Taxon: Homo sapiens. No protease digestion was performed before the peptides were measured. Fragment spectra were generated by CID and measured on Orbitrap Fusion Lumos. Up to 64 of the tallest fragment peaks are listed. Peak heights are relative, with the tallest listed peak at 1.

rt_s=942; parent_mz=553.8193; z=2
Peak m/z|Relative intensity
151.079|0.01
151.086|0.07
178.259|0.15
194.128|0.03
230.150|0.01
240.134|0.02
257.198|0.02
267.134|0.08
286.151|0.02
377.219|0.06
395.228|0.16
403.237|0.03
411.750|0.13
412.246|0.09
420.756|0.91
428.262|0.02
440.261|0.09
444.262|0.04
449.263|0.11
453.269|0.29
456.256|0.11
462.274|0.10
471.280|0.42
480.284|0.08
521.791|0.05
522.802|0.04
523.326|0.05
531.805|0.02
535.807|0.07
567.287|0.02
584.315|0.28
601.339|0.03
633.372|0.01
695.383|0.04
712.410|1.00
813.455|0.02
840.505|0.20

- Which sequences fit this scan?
  REAVQKKTF [99%]

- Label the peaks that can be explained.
  internal-KT = 230.150, internal-KK = 257.198, y2 = 267.134, b2 = 286.151, y3-H2O = 377.219, y3 = 395.228, b7-H2O^2 = 411.750, b7-NH3^2 = 412.246, b7^2 = 420.756, a4 = 428.262, b4 = 456.256, b8-H2O^2 = 462.274, b8^2 = 471.280, y4 = 523.326, b5-NH3 = 567.287, b5 = 584.315, y5-H2O = 633.372, b6-NH3 = 695.383, b6 = 712.410, b7 = 840.505

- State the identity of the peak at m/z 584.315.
  Ion: b5. m/z: 584.315. Corresponds to the first 5 residues (REAVQ), charge 1+.

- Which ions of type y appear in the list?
  y2, y3 and y4.

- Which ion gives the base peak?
  m/z 712.410 is assigned as b6, that is, the first 6 residues (REAVQK), charge 1+.